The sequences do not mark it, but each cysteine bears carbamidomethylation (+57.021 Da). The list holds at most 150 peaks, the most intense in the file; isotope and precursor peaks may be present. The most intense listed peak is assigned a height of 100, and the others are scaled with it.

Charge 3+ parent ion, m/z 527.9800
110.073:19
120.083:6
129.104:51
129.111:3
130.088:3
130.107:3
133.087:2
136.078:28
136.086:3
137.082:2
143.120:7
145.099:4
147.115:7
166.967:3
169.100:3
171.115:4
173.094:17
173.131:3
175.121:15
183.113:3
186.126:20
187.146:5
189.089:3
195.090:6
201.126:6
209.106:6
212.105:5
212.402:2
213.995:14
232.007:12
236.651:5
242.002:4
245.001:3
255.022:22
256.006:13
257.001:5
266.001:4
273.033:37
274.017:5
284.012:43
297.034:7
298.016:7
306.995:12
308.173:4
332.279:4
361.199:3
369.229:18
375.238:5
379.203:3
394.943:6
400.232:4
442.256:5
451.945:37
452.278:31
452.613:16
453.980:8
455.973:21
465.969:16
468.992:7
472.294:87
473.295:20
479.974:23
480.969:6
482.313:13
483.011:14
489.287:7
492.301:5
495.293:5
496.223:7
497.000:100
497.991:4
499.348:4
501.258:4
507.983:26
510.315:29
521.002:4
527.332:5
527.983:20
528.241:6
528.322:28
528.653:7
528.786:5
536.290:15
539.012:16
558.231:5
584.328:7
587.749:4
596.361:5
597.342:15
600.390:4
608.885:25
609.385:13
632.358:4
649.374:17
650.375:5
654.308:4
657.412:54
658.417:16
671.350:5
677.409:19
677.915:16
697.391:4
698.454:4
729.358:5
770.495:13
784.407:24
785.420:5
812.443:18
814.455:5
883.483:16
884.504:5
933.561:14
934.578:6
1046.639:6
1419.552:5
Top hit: VEHGIIYIGKPSLR (0.99)
Mods: none
Molecular formula: C73H120N20O19
Theoretical neutral mass: 1580.9039 Da
Error: +9.0 ppm
Bond coverage: 11 of 13
Protein match: Calcium uptake protein 2, mitochondrial (MICU2, Q8IYU8)
Position in protein: 73-86
Species: Homo sapiens
Precursor neutral mass: 1580.918 Da
Order not fixed by the main ion series: V1-E2, S12-L13
Labelled peaks: H immonium = 110.073; Y immonium = 136.078; Y immonium isotope = 137.082; y1 = 175.121; a2 = 201.126; b4++ = 212.105; y4++ = 236.651; HGI internal = 308.173; y3 = 375.238; y12+++ = 451.945; y12+++ isotope = 452.278; y12+++ 2nd isotope = 452.613; y4 = 472.294; y4 isotope = 473.295; p+++ = 527.983; p+++ isotope = 528.322; p+++ 2nd isotope = 528.653; b5 = 536.290; y5 = 600.390; y11++ = 608.885; y11++ isotope = 609.385; b6 = 649.374; b6 isotope = 650.375; y6 = 657.412; y6 isotope = 658.417; y12++ = 677.409; y12++ isotope = 677.915; y7 = 770.495; b7 = 812.443; y8 = 933.561; y9 = 1046.639

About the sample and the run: Sample source (organism): Homo sapiens. Fragmentation was carried out by HCD.